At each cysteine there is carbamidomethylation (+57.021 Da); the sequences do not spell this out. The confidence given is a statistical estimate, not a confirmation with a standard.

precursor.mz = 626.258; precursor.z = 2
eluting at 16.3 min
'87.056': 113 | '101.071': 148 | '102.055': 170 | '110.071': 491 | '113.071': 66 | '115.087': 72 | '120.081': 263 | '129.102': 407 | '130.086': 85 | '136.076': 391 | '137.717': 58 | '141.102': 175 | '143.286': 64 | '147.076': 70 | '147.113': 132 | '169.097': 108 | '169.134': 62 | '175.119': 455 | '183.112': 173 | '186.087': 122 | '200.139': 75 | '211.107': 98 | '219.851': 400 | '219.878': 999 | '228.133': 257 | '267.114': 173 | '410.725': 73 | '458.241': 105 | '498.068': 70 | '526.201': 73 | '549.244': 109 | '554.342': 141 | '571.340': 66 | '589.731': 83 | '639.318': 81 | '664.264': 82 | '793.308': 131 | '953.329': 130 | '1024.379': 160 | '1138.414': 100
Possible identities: {"INACEN(+0.98)CVDR": "99%"}
Modified residues: deamidation on N6 | Molecular formula: C47H78N16O20S2 | Theoretical neutral mass: 1250.5020 Da | Explained intensity: 27% | From protein: acetate--CoA ligase (PF3D7_0627800, C6KTB4) | Precursor neutral mass: 1250.501 Da | Residues the ladder does not order: C7-D9
Assigned peaks:
mz,ion
175.119,y(1)
228.133,b(2)
102.055,immonium E
1024.379,y(8)
793.308,y(6)
953.329,y(7)
87.056,immonium N
549.244,y(4)
1138.414,y(9)
211.107,b(2)-NH3
664.264,y(5)
200.139,a(2)

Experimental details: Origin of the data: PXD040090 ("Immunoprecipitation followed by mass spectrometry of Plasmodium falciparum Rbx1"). This one is from Plasmodium falciparum 3D7. Sample details: genotype: episomal PfRbx1-myc expression; treatment: Myc-Trap immunoprecipitation; extract: anti-Myc immunoprecipitate eluate. The digesting enzyme was trypsin. Fragmentation by HCD; spectra measured on Q Exactive HF.